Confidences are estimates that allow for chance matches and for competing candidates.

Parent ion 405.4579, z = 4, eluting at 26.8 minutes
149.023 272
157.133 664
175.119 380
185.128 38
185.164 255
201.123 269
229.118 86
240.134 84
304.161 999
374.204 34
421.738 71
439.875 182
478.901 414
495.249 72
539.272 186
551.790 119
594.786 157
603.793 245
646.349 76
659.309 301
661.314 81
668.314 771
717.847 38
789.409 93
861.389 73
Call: ALVEEC[Carbamidomethyl]KKELDER 99%
PTMs: carbamidomethylation on C6; Calculated mass: 1617.8032 Da; Share of listed intensity explained: 79%; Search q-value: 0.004; Neutral mass: 1617.802 Da; Order not shown by the fragments: A1-L2, C6-K7, E9-D11
Fragment assignments: a_2 157.133, y_1 175.119, b_2 185.128, internal VE-CO 201.123, internal VE 229.118, y_2 304.161, y_11+++ 478.901, y_8++ 539.272, y_9-H2O++ 594.786, y_9++ 603.793, y_10-H2O++ 659.309, y_5 661.314, y_10++ 668.314, y_11++ 717.847, y_6 789.409

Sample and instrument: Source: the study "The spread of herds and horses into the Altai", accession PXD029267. Dental calculus demineralised in 0.5 M EDTA, reduced, alkylated, trypsin digested via FASP (Z samples) or SP3 (DA samples), C18 StageTip clean-up; nanoLC C18 HSS T3, data-dependent HCD top-12 on Q Exactive or Q Exactive HF. The sample: organism: Homo sapiens; material: dental calculus (ancient). For digestion, trypsin was used. The mass spectrometer was Q Exactive HF.